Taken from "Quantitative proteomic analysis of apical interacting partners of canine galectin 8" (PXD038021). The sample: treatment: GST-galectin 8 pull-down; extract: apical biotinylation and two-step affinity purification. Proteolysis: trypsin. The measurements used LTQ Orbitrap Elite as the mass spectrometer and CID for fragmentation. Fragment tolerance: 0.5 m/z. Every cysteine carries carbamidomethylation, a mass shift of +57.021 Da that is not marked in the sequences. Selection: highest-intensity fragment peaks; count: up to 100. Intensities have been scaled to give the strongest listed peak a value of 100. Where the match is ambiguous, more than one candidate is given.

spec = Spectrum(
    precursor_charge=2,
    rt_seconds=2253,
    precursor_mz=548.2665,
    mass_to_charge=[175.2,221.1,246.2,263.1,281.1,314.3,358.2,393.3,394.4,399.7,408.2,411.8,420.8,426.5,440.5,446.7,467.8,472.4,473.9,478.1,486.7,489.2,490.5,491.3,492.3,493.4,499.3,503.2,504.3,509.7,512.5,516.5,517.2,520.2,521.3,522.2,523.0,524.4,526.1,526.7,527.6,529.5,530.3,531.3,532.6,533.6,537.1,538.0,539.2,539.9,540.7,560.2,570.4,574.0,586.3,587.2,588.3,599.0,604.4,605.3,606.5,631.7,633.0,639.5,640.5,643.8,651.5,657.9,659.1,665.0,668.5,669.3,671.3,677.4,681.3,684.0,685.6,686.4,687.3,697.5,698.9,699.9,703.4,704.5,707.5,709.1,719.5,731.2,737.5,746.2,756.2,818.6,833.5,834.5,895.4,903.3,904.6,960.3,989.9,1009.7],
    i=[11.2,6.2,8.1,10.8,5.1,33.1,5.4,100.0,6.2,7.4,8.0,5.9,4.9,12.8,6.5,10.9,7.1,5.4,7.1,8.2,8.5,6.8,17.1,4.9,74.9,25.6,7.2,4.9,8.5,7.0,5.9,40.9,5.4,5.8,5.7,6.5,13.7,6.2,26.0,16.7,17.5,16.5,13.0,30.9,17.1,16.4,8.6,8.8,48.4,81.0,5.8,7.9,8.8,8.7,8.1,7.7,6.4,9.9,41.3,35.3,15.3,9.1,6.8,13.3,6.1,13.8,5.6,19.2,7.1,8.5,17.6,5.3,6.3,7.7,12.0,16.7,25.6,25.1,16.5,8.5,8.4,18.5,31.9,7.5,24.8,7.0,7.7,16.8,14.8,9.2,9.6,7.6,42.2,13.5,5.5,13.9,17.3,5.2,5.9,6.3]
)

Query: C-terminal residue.
It is arginine (R).

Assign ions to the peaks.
{"175.2": "y1", "246.2": "y2", "263.1": "b2", "393.3": "y3", "394.4": "y3 iso1", "492.3": "y4", "493.4": "y4 iso1", "539.2": "prec-18^2+", "586.3": "b5-18", "604.4": "b5", "686.4": "b6-17", "703.4": "b6", "704.5": "b6 iso1", "719.5": "y6", "833.5": "y7", "834.5": "y7 iso1"}

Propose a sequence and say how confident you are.
DM(ox)NNLVFAR
Confidence in the match: near certain, 99%

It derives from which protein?
Cytochrome P450 4A38 (CYP4A11, A0A8C0SNY1), residues 223 to 231; the same sequence is also encoded elsewhere (other genes: 1).